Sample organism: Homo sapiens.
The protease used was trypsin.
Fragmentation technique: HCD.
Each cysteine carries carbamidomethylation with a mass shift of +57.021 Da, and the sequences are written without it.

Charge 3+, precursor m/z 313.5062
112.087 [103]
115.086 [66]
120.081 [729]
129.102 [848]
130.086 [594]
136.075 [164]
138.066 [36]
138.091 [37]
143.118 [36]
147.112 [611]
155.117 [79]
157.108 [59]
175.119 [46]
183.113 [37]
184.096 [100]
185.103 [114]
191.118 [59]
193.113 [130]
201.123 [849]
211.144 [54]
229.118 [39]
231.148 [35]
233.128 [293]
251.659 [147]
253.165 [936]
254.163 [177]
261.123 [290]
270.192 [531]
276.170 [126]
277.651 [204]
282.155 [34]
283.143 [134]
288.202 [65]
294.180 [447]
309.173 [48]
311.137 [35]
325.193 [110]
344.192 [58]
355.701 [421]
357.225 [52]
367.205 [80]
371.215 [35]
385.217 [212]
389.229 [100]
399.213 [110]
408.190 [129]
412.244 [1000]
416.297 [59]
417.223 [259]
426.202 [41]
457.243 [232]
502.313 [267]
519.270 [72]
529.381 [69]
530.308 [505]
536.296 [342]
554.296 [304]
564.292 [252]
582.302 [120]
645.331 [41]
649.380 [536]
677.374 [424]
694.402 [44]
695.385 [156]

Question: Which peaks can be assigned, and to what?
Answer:
  147.112 y1 +K
  294.180 y2 +F
  457.243 y3 +Y
  554.296 y4 +P
  277.651 y4++
  355.701 y5++ +R
  412.244 y6++ +L
  229.118 b2 +N(deam)L
  385.217 b3 +R
  193.113 b3++
  645.331 b5 +PY
  129.102 y1-H2O
  130.086 y1-NH3
  276.170 y2-H2O
  367.205 b3-H2O
  233.128 b4-NH3++
  201.123 a2
  357.225 a3
  261.123 int(PY)
  270.192 int(LR)
  283.143 int(YF-CO)
  311.137 int(YF)
  408.190 int(PYF)
  417.223 int(RPY)
  530.308 int(LRPY)
  564.292 int(RPYF)
  112.087 imm(R-NH3)
  120.081 imm(F)
  136.075 imm(Y)

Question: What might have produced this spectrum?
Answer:
#1 N(deam)LRPYFK - 99%

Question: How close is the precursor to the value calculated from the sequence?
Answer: The error is -5.7 ppm relative to the theoretical m/z of 313.5080.

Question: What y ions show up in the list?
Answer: y1, y2, y3, y4, y5 and y6.

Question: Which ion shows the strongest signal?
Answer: m/z 412.244 is y6++: the last 6 residues (LRPYFK), charge 2+.